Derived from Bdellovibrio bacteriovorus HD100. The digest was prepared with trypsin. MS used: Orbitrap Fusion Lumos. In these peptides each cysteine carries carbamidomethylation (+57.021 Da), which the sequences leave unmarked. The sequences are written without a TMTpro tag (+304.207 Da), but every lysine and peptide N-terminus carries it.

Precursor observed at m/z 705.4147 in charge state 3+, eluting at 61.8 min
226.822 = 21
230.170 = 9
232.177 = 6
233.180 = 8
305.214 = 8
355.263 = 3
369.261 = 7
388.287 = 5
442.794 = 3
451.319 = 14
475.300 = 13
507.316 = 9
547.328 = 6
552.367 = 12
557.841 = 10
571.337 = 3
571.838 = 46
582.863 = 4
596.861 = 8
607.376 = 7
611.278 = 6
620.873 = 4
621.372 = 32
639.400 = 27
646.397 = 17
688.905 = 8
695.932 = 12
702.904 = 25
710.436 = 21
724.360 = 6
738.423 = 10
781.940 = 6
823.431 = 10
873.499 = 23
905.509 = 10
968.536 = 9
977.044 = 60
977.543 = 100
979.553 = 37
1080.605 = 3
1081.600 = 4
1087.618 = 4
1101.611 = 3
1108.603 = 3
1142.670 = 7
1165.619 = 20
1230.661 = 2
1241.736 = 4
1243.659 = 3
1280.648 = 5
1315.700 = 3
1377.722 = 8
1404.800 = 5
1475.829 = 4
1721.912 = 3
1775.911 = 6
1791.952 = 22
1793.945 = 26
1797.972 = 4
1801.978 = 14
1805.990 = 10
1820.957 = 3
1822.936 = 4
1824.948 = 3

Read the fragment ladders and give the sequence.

Precursor neutral mass is 2113.222 Da (m/z 705.4147, charge state 3+).

Starting from water plus a proton (19.018), the y series reads from the C-terminus:
y1 451.319: +432.301 = K(+304.21)
y2 552.367: +101.048 = T
y3 639.400: +87.033 = S
y4 710.436: +71.036 = A
y5 873.499: +163.063 = Y
y7 1101.611: +228.112 = maybe D + L/I, or E + V, or M + P; order not shown
y8 1230.661: +129.050 = E
y9 1377.722: +147.061 = F
Interval from the last y ion to the full peptide (MH+): 736.51 = K(+304.21) with the terminal +304.21

b-ion series, N-terminus onward, starting at 1.007 (a proton):
b 1142.670: +1141.663 = a stretch that the mass alone does not identify
b 1241.736: +99.066 = V
b 1404.800: +163.064 = Y
b 1475.829: +71.029 = A
MH+ minus water minus the last b ion: 620.39 = a stretch that the mass alone does not identify

b 1142.670 plus y 1101.611 differs from the neutral mass plus two protons by 129.04 = E

Spectrum assigned to KFEEVYASTK (calc. 2113.224 Da).

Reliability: 0.99
Assigned peaks:
305.214: cleaved tag
369.261: b1^2+
442.794: b2^2+
451.319: y1
507.316: b3^2+
552.367: y2
571.838: b4^2+
621.372: b5^2+
639.400: y3
702.904: b6^2+
710.436: y4
738.423: b7^2+
781.940: b8^2+
873.499: y5
1101.611: y7
1142.670: b4
1230.661: y8
1241.736: b5
1377.722: y9
1404.800: b6
1475.829: b7